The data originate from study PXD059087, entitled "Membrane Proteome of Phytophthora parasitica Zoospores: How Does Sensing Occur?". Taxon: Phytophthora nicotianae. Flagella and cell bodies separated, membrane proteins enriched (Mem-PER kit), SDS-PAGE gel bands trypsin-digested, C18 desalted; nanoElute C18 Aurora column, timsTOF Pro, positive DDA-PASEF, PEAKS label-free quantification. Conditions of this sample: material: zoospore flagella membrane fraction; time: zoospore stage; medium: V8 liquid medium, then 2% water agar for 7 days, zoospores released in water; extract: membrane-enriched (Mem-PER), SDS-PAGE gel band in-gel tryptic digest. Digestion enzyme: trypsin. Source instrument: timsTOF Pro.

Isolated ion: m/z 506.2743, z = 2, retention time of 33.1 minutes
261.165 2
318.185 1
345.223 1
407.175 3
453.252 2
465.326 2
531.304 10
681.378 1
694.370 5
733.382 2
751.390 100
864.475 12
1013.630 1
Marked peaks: 345.223 is y3, 531.304 is y4, 694.370 is y5, 751.390 is y6, 864.475 is y7, 318.185 is b3, 407.175 is internal GYW
Proposed peptide: FLGYWLGR (99%)
Mass error: +0.3 ppm
Intensity explained: 93%
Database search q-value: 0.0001
Neutral mass: 1010.534 Da
Order not fixed by the main ion series: L6-R8